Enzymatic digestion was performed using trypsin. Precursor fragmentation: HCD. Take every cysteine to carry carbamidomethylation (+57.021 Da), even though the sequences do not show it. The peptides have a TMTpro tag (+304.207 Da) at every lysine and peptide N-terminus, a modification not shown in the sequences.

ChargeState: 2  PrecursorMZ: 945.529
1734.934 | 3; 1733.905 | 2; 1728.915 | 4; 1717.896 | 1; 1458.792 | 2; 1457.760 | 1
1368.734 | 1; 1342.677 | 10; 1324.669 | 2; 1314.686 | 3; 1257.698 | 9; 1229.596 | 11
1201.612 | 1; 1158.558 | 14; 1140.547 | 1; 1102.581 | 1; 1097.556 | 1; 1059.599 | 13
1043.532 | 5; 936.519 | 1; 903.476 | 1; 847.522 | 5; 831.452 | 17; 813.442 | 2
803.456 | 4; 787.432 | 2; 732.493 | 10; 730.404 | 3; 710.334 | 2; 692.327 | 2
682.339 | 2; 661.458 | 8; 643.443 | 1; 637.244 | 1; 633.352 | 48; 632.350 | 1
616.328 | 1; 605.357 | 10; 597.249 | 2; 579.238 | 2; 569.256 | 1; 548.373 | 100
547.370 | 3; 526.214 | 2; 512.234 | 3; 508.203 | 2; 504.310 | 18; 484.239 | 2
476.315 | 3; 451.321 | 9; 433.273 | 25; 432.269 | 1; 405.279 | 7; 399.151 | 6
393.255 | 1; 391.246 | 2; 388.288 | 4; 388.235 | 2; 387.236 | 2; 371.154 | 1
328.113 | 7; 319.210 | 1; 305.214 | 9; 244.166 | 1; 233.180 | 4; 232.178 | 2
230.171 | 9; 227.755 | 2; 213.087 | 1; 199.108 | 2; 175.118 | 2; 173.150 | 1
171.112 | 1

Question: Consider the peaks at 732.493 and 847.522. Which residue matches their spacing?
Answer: Gap 115.029: aspartate (D), residue mass 115.027.

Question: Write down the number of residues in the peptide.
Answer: It has 12 residues.

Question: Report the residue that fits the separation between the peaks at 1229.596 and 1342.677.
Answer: The gap equals 113.081 and corresponds to leucine or isoleucine (L/I), which has a residue mass of 113.084.

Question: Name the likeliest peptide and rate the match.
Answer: QAEPTPDDALPK (high)

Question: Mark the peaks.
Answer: {"y1": 451.321, "y2": 548.373, "y3": 661.458, "y4": 732.493, "y5": 847.522, "y7": 1059.599, "y9": 1257.698, "b1": 433.273, "b2": 504.310, "b3": 633.352, "b4": 730.404, "b5": 831.452, "b7": 1043.532, "b8": 1158.558, "b9": 1229.596, "b10": 1342.677, "y3-H2O": 643.443, "y10-H2O": 1368.734, "b3-NH3": 616.328, "b5-H2O": 813.442, "b8-H2O": 1140.547, "b10-H2O": 1324.669, "a1": 405.279, "a2": 476.315, "a3": 605.357, "a5": 803.456, "a10": 1314.686, "prec-H2O^2+": 936.519, "int. PT-CO": 171.112, "int. PT": 199.108, "int. PD": 213.087, "int. PDD": 328.113, "int. PDDA": 399.151, "int. PDDAL": 512.234, "int. PTPDD": 526.214, "int. PTPDDA": 597.249, "cleaved tag": 305.214}

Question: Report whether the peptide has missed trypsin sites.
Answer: None.

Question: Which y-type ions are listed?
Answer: y1, y2, y3, y4, y5, y7 and y9.